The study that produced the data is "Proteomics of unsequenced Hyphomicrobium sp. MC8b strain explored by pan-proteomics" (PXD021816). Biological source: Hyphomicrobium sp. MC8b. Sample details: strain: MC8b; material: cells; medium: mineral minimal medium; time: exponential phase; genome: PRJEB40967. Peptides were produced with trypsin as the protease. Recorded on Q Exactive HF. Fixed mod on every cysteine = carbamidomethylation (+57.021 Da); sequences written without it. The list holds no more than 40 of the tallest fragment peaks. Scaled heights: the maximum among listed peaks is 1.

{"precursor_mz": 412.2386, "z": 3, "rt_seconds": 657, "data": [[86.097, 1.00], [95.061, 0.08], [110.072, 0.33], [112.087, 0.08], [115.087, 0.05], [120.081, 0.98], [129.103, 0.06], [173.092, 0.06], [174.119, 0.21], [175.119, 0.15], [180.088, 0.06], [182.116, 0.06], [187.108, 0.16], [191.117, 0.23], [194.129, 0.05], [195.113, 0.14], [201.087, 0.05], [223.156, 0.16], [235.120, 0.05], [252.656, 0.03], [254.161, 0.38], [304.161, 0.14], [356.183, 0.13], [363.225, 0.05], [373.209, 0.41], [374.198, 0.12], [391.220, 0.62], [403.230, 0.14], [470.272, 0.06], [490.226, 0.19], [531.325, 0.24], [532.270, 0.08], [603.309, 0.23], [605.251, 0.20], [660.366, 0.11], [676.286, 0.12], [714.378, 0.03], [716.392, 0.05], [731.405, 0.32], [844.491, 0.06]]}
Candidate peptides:
  RPHIAELRDK (prob. 99%)
Mods: none
Elemental formula: C53H91N19O15
Calculated mass: 1233.6942 Da
Precursor error: -0.2 ppm
Cleavages seen: 5 of 9
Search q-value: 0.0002
Neutral mass: 1233.694 Da
Order not shown by the fragments: R1-P2, L7-K10
Fragment ions: 86.097 immonium L/I | 110.072 immonium H | 112.087 immonium R-NH3 | 129.103 y1-H2O | 173.092 AE-CO internal | 187.108 b3-H2O++ | 201.087 AE internal | 235.120 PH internal | 252.656 b4++ | 254.161 b2 | 363.225 a3 | 373.209 b3-H2O | 374.198 b3-NH3 | 391.220 b3 | 470.272 AELR internal | 531.325 y4 | 660.366 y5 | 714.378 y6-NH3 | 731.405 y6 | 844.491 y7